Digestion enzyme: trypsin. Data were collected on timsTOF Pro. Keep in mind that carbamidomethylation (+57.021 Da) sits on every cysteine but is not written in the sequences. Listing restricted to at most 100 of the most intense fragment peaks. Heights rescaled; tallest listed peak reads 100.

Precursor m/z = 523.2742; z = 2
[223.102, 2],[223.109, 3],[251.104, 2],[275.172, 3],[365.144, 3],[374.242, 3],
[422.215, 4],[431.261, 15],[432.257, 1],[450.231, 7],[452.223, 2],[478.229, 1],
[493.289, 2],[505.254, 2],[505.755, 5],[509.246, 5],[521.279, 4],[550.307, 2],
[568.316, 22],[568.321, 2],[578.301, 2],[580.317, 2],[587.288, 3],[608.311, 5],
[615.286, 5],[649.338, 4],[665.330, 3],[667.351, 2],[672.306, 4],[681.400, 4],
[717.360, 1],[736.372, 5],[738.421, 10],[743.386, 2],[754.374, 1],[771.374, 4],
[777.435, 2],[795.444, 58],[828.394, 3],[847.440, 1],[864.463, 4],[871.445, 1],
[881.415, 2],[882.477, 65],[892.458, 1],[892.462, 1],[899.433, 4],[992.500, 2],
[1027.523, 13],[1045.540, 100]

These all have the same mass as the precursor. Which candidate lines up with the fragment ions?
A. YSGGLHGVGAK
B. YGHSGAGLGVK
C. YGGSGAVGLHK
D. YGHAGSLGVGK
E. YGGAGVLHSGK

The answer is YSGGLHGVGAK, option A.

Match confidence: 99%
Fragment annotation: 275.172 [y3], 374.242 [y4], 431.261 [y5], 568.321 [y6], 681.400 [y7], 738.421 [y8], 795.444 [y9], 882.477 [y10], 251.104 [b2], 365.144 [b4], 478.229 [b5], 615.286 [b6], 672.306 [b7], 771.374 [b8], 828.394 [b9], 899.433 [b10], 864.463 [y10-H2O], 881.415 [b10-H2O], 223.109 [a2], 450.231 [a5], 587.288 [a6], 743.386 [a8], 1045.540 [parent]